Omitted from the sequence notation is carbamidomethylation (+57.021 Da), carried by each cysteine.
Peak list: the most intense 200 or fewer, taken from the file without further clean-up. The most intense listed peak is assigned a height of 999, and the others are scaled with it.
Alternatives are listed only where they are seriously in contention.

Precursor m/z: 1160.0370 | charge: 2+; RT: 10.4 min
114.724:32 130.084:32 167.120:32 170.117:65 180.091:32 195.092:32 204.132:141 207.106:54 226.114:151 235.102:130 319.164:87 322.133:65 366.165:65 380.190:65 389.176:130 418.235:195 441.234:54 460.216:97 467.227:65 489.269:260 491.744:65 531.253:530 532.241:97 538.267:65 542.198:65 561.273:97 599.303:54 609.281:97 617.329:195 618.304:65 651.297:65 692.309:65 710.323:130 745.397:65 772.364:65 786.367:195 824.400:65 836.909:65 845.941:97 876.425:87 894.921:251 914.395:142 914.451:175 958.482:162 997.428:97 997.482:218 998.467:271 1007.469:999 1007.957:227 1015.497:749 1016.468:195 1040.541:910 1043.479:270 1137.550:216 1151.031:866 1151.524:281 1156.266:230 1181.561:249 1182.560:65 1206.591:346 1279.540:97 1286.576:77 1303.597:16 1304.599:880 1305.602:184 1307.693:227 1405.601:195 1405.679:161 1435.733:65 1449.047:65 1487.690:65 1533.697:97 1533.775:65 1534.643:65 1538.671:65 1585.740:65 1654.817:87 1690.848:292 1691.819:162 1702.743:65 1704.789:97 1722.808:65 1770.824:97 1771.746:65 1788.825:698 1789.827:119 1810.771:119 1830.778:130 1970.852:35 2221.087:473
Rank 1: YAAPQPGTGATPS[Phospho]PPTQQAVDGK (almost certain)
Modified residues: phosphorylation on S13
Calculated mass: 2318.0580 Da
Bond coverage: 12 of 22
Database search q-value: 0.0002
Order taken from the database: Y1-A3, P4-Q5, P6-T8, G9-A10, P12-S13, P14-T16, G22-K23
Marked peaks: {"204.132": "y2", "319.164": "y3", "418.235": "y4", "489.269": "y5", "617.329": "y6", "745.397": "y7", "1040.541": "y10", "1304.599": "y12", "1533.697": "y15", "1788.825": "y18", "894.921": "y18^2+", "1007.469": "y20^2+", "531.253": "b5", "786.367": "b8", "914.451": "b10", "1015.497": "b11", "1279.540": "b13", "1702.743": "b17", "1830.778": "b18", "1206.591": "y12-H3PO4", "1286.576": "y12-H2O", "1435.733": "y15-H3PO4", "1690.848": "y18-H3PO4", "1770.824": "y18-H2O", "845.941": "y18-H3PO4^2+", "958.482": "y20-H3PO4^2+", "997.482": "b11-H2O", "998.467": "b11-NH3", "1181.561": "b13-H3PO4", "1151.031": "p-H2O^2+", "538.267": "int PQPGTG", "1151.524": "p-H2O^2+ 13C", "1182.560": "b13-H3PO4 13C", "1305.602": "y12 13C", "1789.827": "y18 13C"}

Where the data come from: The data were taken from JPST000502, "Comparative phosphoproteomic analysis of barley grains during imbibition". Sample conditions: organism: Hordeum vulgare; strain: Golden Promise; material: embryo; extract: phosphopeptide enrichment (HAMMOC, titania). The protease used was trypsin. The instrument in this experiment was TripleTOF 5600.